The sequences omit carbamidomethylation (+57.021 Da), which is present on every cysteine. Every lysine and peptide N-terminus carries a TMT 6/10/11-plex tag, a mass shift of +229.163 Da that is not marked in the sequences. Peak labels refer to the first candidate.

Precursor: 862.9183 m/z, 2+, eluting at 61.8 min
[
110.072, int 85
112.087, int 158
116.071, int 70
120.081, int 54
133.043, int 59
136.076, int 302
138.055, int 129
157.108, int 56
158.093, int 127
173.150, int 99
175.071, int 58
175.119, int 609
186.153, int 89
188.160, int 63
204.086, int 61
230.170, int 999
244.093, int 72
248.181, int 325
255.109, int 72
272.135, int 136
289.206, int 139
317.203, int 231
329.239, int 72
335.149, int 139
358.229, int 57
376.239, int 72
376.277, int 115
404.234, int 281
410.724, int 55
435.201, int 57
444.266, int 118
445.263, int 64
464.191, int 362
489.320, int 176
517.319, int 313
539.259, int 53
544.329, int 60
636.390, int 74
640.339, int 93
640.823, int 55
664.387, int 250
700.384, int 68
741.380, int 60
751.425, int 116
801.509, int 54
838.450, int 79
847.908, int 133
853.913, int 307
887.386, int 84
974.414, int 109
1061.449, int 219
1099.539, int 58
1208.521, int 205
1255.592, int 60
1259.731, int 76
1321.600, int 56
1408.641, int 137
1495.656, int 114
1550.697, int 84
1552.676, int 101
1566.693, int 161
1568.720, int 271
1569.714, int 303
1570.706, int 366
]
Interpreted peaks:
- 175.119: y1 +R
- 539.259: y4 +SYN
- 887.386: y8
- 974.414: y9 +S
- 1061.449: y10 +S
- 1208.521: y11 +F
- 1321.600: y12 +L
- 1408.641: y13 +S
- 317.203: b1 +S
- 404.234: b2 +S
- 517.319: b3 +L
- 664.387: b4 +F
- 751.425: b5 +S
- 838.450: b6 +S
- 1099.539: b9 +SSS
- 157.108: y1-H2O
- 158.093: y1-NH3
- 272.135: y2-NH3
- 435.201: y3-NH3
- 1255.592: b11-H2O
- 289.206: a1
- 376.239: a2
- 489.320: a3
- 636.390: a4
- 853.913: precursor-H2O(2+)
- 175.071: int. SS
- 112.087: imm R-NH3
- 120.081: imm F
- 136.076: imm Y
- 230.170: cleaved tag
Ranking:
- SSLFSSSSSSSYNR (firm)
Mods: only the fixed ones | Monoisotopic mass: 1723.8216 Da | Precursor mass error: +0.3 ppm | Intensity explained: 58%

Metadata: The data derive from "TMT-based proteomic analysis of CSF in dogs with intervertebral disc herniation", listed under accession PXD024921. The sample was prepared from Canis lupus familiaris. Conditions of this sample: material: cerebrospinal fluid; multiplexed groups: intervertebral disc herniation and healthy control, with pooled internal standard. The digestion used trypsin. Mass spectrometer used: Q Exactive Plus.